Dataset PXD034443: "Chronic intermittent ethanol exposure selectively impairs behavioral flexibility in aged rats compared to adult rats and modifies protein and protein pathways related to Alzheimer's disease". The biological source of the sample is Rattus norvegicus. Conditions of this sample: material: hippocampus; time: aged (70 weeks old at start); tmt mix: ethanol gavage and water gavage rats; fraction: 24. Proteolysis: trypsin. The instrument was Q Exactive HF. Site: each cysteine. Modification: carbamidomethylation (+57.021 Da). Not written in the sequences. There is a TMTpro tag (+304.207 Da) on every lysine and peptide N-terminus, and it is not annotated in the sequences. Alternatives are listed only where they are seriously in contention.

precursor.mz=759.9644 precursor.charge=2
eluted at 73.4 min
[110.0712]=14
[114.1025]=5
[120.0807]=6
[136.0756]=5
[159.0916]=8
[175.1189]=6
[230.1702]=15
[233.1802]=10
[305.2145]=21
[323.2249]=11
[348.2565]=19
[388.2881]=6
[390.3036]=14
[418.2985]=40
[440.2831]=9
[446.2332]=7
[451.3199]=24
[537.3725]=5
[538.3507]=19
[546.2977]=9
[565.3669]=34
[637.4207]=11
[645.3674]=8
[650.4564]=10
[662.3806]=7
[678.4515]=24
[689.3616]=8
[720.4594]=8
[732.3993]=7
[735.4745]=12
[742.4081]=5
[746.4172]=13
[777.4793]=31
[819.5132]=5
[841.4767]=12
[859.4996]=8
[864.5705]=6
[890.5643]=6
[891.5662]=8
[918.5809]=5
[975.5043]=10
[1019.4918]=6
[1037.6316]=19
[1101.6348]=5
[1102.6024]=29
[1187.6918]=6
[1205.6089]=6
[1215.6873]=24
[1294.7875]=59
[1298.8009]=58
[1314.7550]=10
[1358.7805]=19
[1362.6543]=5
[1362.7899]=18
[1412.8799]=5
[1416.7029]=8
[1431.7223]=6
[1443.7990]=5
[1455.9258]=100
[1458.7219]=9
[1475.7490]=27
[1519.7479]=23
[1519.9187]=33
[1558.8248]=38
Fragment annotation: y1 +K (451.3199) | y2 +S (538.3507) | y3 +V (637.4207) | y5 +GM[Oxidation] (841.4767) | y7 +FI (1101.6348) | b1 +L (418.2985) | b2 +F (565.3669) | b3 +I (678.4515) | b4 +G (735.4745) | y4-CH4SO (720.4594) | y5-CH4SO (777.4793) | y6-CH4SO (890.5643) | y7-CH4SO (1037.6316) | a1 (390.3036) | a2 (537.3725) | a3 (650.4564) | immonium F (120.0807) | tag ion (305.2145)
Sequences that fit:
  LFIGM[Oxidation]VSK: 99%
Elemental formula: C58[13C]14H121N11[15N]4O17S | Theoretical neutral mass: 1517.9137 Da | Precursor mass error: +0.4 ppm | Explained intensity: 30% | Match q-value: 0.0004 | Protein's organism: Rattus norvegicus | Stretches of unproven order: none